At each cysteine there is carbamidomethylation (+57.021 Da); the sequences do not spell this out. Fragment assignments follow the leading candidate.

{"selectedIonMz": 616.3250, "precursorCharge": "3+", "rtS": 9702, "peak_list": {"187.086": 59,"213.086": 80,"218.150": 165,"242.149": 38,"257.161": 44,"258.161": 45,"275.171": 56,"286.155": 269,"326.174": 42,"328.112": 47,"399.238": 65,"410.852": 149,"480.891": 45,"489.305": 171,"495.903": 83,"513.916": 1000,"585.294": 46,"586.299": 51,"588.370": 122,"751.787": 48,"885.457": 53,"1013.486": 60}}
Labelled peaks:
- 275.171: y2 +QK
- 489.305: y4 +TI
- 588.370: y5 +V
- 286.155: b2 +VW
- 399.238: b3 +L
- 257.161: y2-H2O
- 258.161: a2
- 326.174: int PDL
- 328.112: int DPD
Candidate: VWLYDPDLEQVTIQK
Certainty: 90%
Modifications: none
Share of listed intensity explained: 31%
Protein: Outer-membrane lipoprotein carrier protein (lolA, Q9I0M4)
Protein positions: 90-104
Neutral mass: 1845.953 Da

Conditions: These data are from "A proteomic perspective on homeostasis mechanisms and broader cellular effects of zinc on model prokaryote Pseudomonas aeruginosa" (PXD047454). The sample was obtained from Pseudomonas aeruginosa PAO1. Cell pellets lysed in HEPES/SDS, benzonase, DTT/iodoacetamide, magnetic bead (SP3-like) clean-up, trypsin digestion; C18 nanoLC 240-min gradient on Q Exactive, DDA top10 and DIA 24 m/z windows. Conditions of this sample: material: cells; medium: M9 minimal medium; time: 16 h (mid-log phase). enzyme=trypsin. Data were collected on Q Exactive.